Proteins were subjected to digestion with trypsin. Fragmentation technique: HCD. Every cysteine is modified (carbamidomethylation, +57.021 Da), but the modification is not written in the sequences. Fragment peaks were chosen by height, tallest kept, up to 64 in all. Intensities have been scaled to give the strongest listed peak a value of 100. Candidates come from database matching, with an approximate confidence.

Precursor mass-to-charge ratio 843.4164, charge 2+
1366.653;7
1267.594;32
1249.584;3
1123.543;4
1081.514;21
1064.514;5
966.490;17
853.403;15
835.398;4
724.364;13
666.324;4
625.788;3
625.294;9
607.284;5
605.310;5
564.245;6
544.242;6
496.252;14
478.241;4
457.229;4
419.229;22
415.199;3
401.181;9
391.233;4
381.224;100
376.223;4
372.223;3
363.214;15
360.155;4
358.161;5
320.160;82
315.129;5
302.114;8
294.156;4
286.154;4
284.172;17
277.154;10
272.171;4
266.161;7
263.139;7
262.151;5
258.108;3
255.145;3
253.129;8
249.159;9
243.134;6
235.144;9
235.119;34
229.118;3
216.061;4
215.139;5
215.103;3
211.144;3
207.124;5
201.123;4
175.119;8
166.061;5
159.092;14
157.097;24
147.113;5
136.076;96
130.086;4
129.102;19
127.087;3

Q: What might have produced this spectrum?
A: [+43.0058]-LYVWDLEVEDPHK
Estimated confidence: near certain, 99%

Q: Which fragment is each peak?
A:
- a1, 129.102
- y1-NH3, 130.086
- imm. Y, 136.076
- y1, 147.113
- b1, 157.097
- imm. W, 159.092
- DL-CO internal, 201.123
- PH-CO internal, 207.124
- LE-CO internal, 215.139
- DL internal, 229.118
- PH internal, 235.119
- YV-CO internal, 235.144
- LE internal, 243.134
- YV internal, 263.139
- y2-H2O, 266.161
- y2, 284.172
- VW internal, 286.154
- WD internal, 302.114
- b2, 320.160
- DLE internal, 358.161
- y3-H2O, 363.214
- y3, 381.224
- a3, 391.233
- VWD internal, 401.181
- WDL internal, 415.199
- b3, 419.229
- DLEV internal, 457.229
- y4-H2O, 478.241
- y4, 496.252
- WDLE internal, 544.242
- YVWD internal, 564.245
- b4, 605.310
- y5-H2O, 607.284
- y5, 625.294
- y10-NH3++, 625.788
- y6, 724.364
- y7-H2O, 835.398
- y7, 853.403
- y8, 966.490
- y9, 1081.514
- y10-H2O, 1249.584
- y10, 1267.594
- y11, 1366.653

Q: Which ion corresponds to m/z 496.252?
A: The ion y4 accounts for m/z 496.252: the last 4 residues (DPHK), charge 1+.

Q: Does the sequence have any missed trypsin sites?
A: None.

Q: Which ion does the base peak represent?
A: The m/z 381.224 peak is y3, meaning the last 3 residues (PHK), charge 1+.